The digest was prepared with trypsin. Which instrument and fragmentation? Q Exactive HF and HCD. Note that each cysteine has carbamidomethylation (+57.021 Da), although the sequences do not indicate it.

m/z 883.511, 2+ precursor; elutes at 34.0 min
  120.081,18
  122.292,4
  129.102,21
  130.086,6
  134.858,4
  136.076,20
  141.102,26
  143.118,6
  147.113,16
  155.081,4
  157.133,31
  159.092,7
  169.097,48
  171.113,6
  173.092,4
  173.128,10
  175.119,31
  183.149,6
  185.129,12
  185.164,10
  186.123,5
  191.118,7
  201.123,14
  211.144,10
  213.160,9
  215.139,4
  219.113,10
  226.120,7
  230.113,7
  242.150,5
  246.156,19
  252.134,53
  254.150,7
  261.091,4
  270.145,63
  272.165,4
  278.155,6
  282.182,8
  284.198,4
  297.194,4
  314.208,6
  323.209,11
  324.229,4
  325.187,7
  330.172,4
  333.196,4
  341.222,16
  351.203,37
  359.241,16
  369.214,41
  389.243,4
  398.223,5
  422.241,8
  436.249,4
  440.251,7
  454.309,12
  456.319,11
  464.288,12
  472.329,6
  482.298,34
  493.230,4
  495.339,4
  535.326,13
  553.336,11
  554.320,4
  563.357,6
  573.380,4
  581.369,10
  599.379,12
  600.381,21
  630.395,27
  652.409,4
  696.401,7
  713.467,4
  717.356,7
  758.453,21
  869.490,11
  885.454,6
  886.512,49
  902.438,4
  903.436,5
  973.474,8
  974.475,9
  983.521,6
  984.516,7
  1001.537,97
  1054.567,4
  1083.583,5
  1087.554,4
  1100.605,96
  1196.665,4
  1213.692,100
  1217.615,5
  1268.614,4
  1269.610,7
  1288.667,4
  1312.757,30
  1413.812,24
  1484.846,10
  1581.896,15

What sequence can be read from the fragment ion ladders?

With a charge of 2+, the precursor at m/z 883.511 amounts to 1765.007 Da as a neutral molecule.

y ions in order from the C-terminus, measured from water plus a proton (19.018):
y1 175.119: +156.101 = R
y2 246.156: +71.037 = A
y3 359.241: +113.085 = L/I
y4 472.329: +113.088 = L/I
y5 573.380: +101.051 = T
y6 630.395: +57.015 = G
y7 758.453: +128.058 = Q
y8 886.512: +128.059 = Q
y9 1001.537: +115.025 = D
y10 1100.605: +99.068 = V
y11 1213.692: +113.087 = L/I
y12 1312.757: +99.065 = V
y13 1413.812: +101.055 = T
y14 1484.846: +71.034 = A
y15 1581.896: +97.050 = P
Gap between the last y ion and the whole peptide (MH+): 184.12 = a mass that would fit A + L/I

b series, reading in from the N-terminus, initial value a proton (1.007):
b2 185.129: +184.122 = a mass that would fit A + L/I
b3 282.182: +97.053 = P
b? 553.336: +271.154 = a gap of unknown composition

Putting the steps together: {184.122}PATVLVDQQGTLLAR. This is not a full sequence. Each L may be isoleucine.

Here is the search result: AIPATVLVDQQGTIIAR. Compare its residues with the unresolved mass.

184.122 Da is AI, whose residues add up to 184.121.
Peptide mass: 1765.010 Da (calculated).

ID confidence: 99%
Matched peaks:
- 141.102: internal-PA-28
- 155.081: internal-AT-18
- 157.133: a2
- 169.097: internal-PA
- 173.092: internal-AT
- 173.128: internal-TV-28
- 175.119: y1
- 183.149: internal-IP-28
- 185.129: b2
- 185.164: internal-VL-28
- 201.123: internal-TV
- 211.144: internal-IP
- 213.160: internal-VL
- 215.139: internal-TI
- 246.156: y2
- 252.134: internal-PAT-18
- 270.145: internal-PAT
- 282.182: b3
- 314.208: internal-TVL
- 359.241: y3
- 369.214: internal-PATV
- 472.329: y4
- 482.298: internal-PATVL
- 535.326: b6-18
- 553.336: b6
- 573.380: y5
- 581.369: internal-PATVLV
- 630.395: y6
- 758.453: y7
- 869.490: y8-17
- 886.512: y8
- 983.521: y9-18
- 984.516: y9-17
- 1001.537: y9
- 1083.583: y10-17
- 1100.605: y10
- 1196.665: y11-17
- 1213.692: y11
- 1312.757: y12
- 1413.812: y13
- 1484.846: y14
- 1581.896: y15